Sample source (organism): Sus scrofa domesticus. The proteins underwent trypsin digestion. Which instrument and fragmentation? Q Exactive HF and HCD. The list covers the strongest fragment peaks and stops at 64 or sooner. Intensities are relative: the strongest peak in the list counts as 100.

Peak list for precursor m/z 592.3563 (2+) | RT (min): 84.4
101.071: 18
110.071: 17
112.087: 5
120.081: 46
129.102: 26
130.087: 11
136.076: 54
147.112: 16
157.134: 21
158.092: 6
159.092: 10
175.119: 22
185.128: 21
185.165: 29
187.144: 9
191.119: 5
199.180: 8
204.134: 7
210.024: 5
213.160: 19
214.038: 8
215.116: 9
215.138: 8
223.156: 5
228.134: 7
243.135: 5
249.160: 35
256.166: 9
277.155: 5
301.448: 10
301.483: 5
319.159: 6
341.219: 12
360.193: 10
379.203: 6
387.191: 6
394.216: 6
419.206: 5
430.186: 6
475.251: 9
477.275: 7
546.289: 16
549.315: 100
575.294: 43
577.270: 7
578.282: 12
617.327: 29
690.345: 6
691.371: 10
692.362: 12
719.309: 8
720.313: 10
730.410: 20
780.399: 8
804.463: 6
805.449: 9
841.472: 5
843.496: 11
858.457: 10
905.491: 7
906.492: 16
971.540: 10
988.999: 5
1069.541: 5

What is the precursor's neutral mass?
That works out to 1182.698 Da: (m/z − 1.00728) × 2.

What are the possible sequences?
LVQLLAAAQEK (near certain, 99%)

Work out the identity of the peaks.
Q immonium (101.071) | y1-H2O+ (129.102) | y1-NH3+ (130.087) | y1+ (147.112) | a2+ (185.165) | b2+ (213.160) | int LAA (256.166) | b3+ (341.219) | y3-NH3+ (387.191) | y4+ (475.251) | y9-H2O++ (477.275) | y5+ (546.289) | y6+ (617.327) | y7+ (730.410) | y8+ (843.496)

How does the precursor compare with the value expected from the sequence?
The computed m/z is 592.3559; the error is therefore +0.7 ppm.

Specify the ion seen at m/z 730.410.
m/z 730.410: y7+, the last 7 residues (LAAAQEK), charge 1+.

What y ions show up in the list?
y1, y4, y5, y6, y7 and y8.

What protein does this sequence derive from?
Periplakin (PPL, F1RK90), residues 770 to 780; the same sequence is also encoded elsewhere (other genes: 3).